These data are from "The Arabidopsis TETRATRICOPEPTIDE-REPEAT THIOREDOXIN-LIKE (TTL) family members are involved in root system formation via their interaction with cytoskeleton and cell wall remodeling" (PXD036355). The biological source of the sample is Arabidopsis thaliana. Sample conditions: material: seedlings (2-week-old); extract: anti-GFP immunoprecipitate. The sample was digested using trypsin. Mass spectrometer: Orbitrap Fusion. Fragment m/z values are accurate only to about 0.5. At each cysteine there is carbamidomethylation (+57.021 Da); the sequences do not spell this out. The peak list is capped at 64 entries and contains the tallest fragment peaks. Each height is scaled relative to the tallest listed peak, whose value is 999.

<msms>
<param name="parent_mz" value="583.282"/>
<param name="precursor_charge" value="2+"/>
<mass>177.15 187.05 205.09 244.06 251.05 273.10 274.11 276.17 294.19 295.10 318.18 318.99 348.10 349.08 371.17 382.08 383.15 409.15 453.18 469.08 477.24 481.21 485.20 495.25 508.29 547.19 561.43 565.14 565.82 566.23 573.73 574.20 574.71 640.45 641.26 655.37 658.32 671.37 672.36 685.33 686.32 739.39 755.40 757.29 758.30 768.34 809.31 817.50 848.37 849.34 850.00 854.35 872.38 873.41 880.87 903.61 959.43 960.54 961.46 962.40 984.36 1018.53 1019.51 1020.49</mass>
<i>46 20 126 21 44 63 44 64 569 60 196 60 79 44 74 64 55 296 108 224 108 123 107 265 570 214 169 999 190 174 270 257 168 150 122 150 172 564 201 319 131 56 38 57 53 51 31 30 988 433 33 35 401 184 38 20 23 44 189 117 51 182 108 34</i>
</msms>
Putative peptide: FGLYYIDFQ
Confidence in the match: very strong
Mods: none | Molecular formula: C59H76N10O15 | Calculated monoisotopic mass: 1164.5492 Da | Backbone bonds with an ion: 7 of 8 | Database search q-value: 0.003 | Neutral mass: 1164.549 Da | Termini: one end was not made by the enzyme | Order not shown by the fragments: Y5-I6
Peaks accounted for: [(177.15, "a2"), (187.05, "b2-H2O"), (205.09, "b2"), (276.17, "y2-H2O"), (294.19, "y2"), (318.18, "b3"), (409.15, "y3"), (481.21, "b4"), (574.20, "precursor-H2O²⁺"), (685.33, "y5"), (686.32, "y5+i"), (739.39, "b6-H2O"), (757.29, "b6"), (848.37, "y6"), (849.34, "y6+i"), (854.35, "b7-H2O"), (872.38, "b7"), (873.41, "b7+i"), (961.46, "y7"), (962.40, "y7+i"), (1018.53, "y8"), (1019.51, "b8"), (1020.49, "b8+i")]